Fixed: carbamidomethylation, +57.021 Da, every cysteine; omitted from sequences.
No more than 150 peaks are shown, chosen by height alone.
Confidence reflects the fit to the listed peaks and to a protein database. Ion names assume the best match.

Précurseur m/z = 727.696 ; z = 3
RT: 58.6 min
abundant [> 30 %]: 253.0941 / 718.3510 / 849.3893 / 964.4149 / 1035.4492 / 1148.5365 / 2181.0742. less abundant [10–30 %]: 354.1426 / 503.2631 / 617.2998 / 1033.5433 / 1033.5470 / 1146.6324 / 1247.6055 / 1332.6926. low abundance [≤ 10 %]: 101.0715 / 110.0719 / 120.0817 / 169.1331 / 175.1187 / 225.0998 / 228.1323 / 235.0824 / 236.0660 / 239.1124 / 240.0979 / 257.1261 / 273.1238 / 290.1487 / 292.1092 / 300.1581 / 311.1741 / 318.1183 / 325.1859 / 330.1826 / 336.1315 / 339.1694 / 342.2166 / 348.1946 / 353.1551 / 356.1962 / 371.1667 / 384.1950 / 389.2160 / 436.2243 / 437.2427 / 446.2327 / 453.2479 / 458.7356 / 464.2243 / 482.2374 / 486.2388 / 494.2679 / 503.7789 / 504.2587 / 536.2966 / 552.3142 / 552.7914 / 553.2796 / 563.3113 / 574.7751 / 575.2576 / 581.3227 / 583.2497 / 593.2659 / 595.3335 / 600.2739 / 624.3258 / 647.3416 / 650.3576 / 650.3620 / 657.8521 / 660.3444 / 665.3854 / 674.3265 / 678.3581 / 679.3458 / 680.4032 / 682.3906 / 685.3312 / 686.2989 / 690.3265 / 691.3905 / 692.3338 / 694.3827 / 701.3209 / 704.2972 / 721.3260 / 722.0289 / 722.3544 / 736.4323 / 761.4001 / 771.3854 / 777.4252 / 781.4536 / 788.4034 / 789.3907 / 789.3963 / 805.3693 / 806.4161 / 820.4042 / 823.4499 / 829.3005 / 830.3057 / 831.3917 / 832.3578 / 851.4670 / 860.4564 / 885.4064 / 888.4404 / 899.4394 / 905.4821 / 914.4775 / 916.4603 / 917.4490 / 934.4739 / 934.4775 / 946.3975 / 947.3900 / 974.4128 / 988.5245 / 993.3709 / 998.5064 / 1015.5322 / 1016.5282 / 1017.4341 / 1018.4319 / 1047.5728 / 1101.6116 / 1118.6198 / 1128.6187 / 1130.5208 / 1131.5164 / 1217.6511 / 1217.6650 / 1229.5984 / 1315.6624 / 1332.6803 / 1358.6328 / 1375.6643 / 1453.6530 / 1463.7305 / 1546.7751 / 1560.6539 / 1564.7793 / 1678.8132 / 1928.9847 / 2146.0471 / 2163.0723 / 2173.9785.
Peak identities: 175.12 y1 +R | 290.15 y2 +D | 389.22 y3 +V | 446.23 y4 +G | 503.26 y5 +G | 617.30 y6 +N | 718.35 y7 +T | 849.39 y8 +M | 964.41 y9 +D | 1035.45 y10 +A | 1148.54 y11 +L | 574.78 y11++ | 1247.61 y12 +V | 1375.66 y13 +Q | 914.48 y17++ | 1928.98 y18 +T | 253.09 b2 +DH | 354.14 b3 +T | 482.24 b4 +K | 678.36 b6 +PV | 806.42 b7 +Q | 934.47 b8 +Q | 1033.54 b9 +V | 1146.63 b10 +L | 1217.67 b11 +A | 1332.69 b12 +D | 1463.73 b13 +M | 1564.78 b14 +T | 1678.81 b15 +N | 600.27 y6-NH3 | 701.32 y7-NH3 | 832.36 y8-NH3 | 946.40 y9-H2O | 1017.43 y10-H2O | 1018.43 y10-NH3 | 1130.52 y11-H2O | 1229.60 y12-H2O | 1358.63 y13-NH3 | 235.08 b2-H2O | 336.13 b3-H2O | 464.22 b4-H2O | 660.34 b6-H2O | 788.40 b7-H2O | 789.39 b7-NH3 | 916.46 b8-H2O | 917.45 b8-NH3 | 458.74 b8-H2O++ | 1015.53 b9-H2O | 1128.62 b10-H2O | 1315.66 b12-NH3 | 1546.78 b14-H2O | 225.10 a2 | 650.36 a6 | 2181.07 precursor | 228.13 VQ internal | 239.11 HT internal | 257.13 QQ internal | 300.16 LAD internal | 325.19 PVQ internal | 356.20 VQQ internal | 453.25 PVQQ internal | 552.31 PVQQV internal | 101.07 Q immonium | 110.07 H immonium | 1016.53 b9-H2O M+1 | 1131.52 y11-H2O M+1
ID: DHTKPVQQVLADMTNGGVDR 99%
PTMs: none | Chemical formula: C90H149N29O32S | Theoretical neutral mass: 2180.0644 Da | Cleavages seen: 17 of 19 | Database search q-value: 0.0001 | Stretches of unproven order: D1-H2, P5-V6

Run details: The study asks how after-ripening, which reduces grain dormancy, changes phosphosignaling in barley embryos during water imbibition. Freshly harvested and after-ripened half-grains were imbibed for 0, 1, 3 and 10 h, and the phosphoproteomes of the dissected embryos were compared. The sample: organism: Hordeum vulgare; strain: Golden Promise; material: embryo; extract: phosphopeptide enrichment (HAMMOC, titania). For digestion, trypsin was used. The peptides were measured on TripleTOF 5600.